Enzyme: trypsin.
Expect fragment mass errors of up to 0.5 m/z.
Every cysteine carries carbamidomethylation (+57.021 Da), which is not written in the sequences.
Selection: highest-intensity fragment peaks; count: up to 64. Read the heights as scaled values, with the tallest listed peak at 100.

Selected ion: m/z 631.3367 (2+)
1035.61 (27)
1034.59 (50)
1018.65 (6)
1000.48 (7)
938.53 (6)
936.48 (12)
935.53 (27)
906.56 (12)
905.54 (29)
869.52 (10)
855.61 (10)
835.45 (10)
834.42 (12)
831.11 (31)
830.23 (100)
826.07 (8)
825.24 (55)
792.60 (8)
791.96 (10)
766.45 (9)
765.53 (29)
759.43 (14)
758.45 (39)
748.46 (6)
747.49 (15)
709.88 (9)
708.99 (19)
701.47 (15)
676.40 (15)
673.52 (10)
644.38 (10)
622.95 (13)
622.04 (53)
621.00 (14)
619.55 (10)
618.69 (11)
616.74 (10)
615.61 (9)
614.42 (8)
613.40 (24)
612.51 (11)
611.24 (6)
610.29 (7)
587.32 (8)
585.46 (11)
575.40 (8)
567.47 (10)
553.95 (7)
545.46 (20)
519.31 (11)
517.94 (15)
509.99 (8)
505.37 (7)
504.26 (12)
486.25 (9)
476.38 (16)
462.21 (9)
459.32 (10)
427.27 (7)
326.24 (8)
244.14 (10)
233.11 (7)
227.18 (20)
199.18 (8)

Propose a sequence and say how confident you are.
TAALFGGGGAGGGIR
ID confidence: 0.99

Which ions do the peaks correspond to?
{"244.14": "b(3)", "459.32": "y(5)", "476.38": "a(5)", "486.25": "b(5)-H2O", "504.26": "b(5)", "509.99": "y(12)++", "545.46": "y(13)++", "587.32": "y(7)", "622.04": "prec-H2O++", "644.38": "y(8)", "701.47": "y(9)", "758.45": "y(10)", "759.43": "y(10) isotope", "905.54": "y(11)", "906.56": "y(11) isotope", "1000.48": "y(12)-H2O", "1018.65": "y(12)"}

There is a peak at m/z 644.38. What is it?
Identity of m/z 644.38: y(8) - the last 8 residues (GGAGGGIR), charge 1+.